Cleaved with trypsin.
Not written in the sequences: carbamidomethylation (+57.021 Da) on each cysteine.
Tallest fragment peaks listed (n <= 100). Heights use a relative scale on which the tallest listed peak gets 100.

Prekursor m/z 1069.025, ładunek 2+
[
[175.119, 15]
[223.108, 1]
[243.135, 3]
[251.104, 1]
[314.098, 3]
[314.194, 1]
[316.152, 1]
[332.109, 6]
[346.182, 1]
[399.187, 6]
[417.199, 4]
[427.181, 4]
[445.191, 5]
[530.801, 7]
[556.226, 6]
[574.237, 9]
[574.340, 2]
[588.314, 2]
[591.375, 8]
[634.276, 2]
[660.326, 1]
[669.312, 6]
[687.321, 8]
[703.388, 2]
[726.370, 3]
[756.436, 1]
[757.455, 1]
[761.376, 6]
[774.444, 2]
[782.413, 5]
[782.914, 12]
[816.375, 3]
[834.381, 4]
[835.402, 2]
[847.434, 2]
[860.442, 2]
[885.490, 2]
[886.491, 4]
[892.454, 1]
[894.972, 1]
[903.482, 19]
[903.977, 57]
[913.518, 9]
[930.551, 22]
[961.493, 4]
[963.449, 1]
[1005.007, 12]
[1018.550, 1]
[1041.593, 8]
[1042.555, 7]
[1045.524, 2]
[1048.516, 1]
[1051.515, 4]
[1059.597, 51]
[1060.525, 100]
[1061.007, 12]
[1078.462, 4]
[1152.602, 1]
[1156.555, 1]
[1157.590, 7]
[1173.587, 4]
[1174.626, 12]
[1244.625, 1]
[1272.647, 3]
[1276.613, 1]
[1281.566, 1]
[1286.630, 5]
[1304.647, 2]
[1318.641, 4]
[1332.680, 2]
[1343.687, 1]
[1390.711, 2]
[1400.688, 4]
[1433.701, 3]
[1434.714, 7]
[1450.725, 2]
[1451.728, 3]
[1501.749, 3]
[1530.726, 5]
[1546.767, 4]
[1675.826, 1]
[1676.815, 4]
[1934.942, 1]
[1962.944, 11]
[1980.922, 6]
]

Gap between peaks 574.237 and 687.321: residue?
The difference is 113.084, which corresponds to leucine or isoleucine (L/I), residue mass 113.084.

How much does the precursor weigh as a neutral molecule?
That works out to 2136.035 Da: (m/z − 1.00728) × 2.

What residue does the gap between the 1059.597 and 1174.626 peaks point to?
Gap 115.029: aspartate (D), residue mass 115.027.

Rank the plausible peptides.
ESDIELFEDEPIEFIRR - almost certain

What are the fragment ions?
175.119 is y1; 591.375 is y4; 930.551 is y7; 1059.597 is y8; 1174.626 is y9; 1450.725 is y11; 782.413 is y12++; 903.482 is y14++; 332.109 is b3; 445.191 is b4; 574.237 is b5; 687.321 is b6; 834.381 is b7; 963.449 is b8; 1078.462 is b9; 1962.944 is b16; 314.194 is y2-NH3; 574.340 is y4-NH3; 703.388 is y5-NH3; 913.518 is y7-NH3; 1041.593 is y8-H2O; 1042.555 is y8-NH3; 1157.590 is y9-NH3; 1286.630 is y10-NH3; 1433.701 is y11-NH3; 1546.767 is y12-NH3; 1675.826 is y13-NH3; 894.972 is y14-NH3++; 314.098 is b3-H2O; 427.181 is b4-H2O; 556.226 is b5-H2O; 669.312 is b6-H2O; 816.375 is b7-H2O; 417.199 is a4; 1934.942 is a16; 1060.525 is precursor-NH3++; 243.135 is int IE; 316.152 is int SDI; 1451.728 is y11 isotope

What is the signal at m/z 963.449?
That's b8 at m/z 963.449, in other words the first 8 residues (ESDIELFE), charge 1+.

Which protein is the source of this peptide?
Importin N-terminal domain-containing protein (SMACR_04482, A0A8S9A044), residues 350 to 366.

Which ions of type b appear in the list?
b3, b4, b5, b6, b7, b8, b9 and b16.

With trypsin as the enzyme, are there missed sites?
The count is 1, after R16.